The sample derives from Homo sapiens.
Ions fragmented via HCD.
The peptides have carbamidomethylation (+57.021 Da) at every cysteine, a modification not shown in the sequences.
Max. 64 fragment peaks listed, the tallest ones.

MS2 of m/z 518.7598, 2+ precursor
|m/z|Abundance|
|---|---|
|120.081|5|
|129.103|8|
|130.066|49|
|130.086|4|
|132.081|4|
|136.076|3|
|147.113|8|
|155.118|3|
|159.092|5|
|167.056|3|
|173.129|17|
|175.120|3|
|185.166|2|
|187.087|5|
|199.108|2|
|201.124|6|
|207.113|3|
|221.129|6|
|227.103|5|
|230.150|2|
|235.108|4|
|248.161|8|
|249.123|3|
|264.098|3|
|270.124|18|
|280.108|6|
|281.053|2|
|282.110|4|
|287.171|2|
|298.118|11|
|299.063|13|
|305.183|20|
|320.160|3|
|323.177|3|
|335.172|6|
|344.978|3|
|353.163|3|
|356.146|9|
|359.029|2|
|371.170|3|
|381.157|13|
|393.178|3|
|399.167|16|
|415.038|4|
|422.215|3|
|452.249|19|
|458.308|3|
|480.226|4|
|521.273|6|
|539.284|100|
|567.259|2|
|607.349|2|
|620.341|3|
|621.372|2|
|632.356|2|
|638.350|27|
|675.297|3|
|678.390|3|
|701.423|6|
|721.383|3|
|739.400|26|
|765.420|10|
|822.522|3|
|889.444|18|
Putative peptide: [Gln->pyro-Glu]-QWTVSFGTK
Confidence: 99%
Mods: cyclisation to pyroglutamate on the N-terminus
Formula: C49H69N11O14
Calculated monoisotopic mass: 1035.5025 Da
Share of listed intensity explained: 64%
Order taken from the database: Q1-W2
Assignments: {"y1": 147.113, "y2": 248.161, "y3": 305.183, "y4": 452.249, "y5": 539.284, "y6": 638.350, "y7": 739.400, "b2": 298.118, "b3": 399.167, "y1-H2O": 129.103, "y1-NH3": 130.086, "y2-H2O": 230.150, "y3-H2O": 287.171, "y5-H2O": 521.273, "y6-H2O": 620.341, "y7-H2O": 721.383, "b2-H2O": 280.108, "b3-H2O": 381.157, "b4-H2O": 480.226, "b5-H2O": 567.259, "a2": 270.124, "a3": 371.170, "int. TV-CO": 173.129, "int. TV": 201.124, "int. SF-CO": 207.113, "int. SF": 235.108, "int. SFGT": 393.178, "immonium F": 120.081, "immonium W": 159.092}